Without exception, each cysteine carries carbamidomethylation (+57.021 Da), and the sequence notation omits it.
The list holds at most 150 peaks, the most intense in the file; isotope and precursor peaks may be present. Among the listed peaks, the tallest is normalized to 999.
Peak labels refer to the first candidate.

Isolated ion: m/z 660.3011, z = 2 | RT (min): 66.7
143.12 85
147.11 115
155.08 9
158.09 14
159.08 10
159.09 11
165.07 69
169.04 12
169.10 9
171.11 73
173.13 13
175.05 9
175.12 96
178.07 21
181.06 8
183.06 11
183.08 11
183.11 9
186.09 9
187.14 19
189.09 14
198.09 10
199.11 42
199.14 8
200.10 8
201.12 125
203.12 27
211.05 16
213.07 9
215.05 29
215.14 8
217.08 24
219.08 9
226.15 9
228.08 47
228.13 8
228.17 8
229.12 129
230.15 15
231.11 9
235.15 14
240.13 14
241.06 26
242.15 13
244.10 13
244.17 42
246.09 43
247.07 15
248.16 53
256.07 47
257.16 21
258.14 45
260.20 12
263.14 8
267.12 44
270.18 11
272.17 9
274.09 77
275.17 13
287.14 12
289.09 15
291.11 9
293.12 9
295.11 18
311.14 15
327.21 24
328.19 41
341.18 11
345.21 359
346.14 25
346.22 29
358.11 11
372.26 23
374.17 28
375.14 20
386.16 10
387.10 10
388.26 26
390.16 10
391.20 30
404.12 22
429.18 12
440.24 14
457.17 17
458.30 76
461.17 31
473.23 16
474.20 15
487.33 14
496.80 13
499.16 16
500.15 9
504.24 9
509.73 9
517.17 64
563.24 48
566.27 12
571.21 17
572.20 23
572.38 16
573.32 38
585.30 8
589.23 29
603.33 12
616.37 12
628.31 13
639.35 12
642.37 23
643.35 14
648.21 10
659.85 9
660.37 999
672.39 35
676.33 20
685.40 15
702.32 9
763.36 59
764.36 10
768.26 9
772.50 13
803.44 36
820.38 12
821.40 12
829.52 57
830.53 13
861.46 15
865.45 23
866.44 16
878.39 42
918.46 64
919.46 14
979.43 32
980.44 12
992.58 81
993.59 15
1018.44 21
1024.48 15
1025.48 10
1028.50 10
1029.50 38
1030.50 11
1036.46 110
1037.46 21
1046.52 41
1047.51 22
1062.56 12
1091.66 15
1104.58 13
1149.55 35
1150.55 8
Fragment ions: 345.21 [y3]; 147.11 [y1]; 274.09 [b2]; 458.30 [y4]; 918.46 [y8]; 517.17 [b4]; 248.16 [y2]; 256.07 [b2-H2O]; 246.09 [a2]; 1046.52 [y9]; 328.19 [y3-NH3]; 1029.50 [y9-NH3]; 573.32 [y5]; 803.44 [y7]; 672.39 [y6]; 461.17 [int. DMVD]; 346.22 [y3 isotope]; 346.14 [int. DMV]; 327.21 [y3-H2O]; 404.12 [int. CQD]; 375.14 [int. QDM]; 499.16 [b4-H2O]; 474.20 [int. QDMV]; 230.15 [y2-H2O]; 919.46 [y8 isotope]; 1030.50 [y9-NH3 isotope]; 648.21 [b5]; 1028.50 [y9-H2O]; 500.15 [b4-NH3]
Plausible peptides: {"[Acetyl]-ACQDMVDIPTK": "strong"}
PTMs: acetylation on the N-terminus
Elemental formula: C54H90N14O20S2
Calculated mass: 1318.5897 Da
Precursor mass error: -1.6 ppm

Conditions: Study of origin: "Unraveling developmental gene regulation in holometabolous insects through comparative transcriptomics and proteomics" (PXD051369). organism=Bombyx mori. Sample conditions: material: whole animal; time: pupa, day 3 post-pupation; stage: pupa. The proteins had been digested by trypsin. Precursors were fragmented using HCD; instrument: Orbitrap Exploris 480.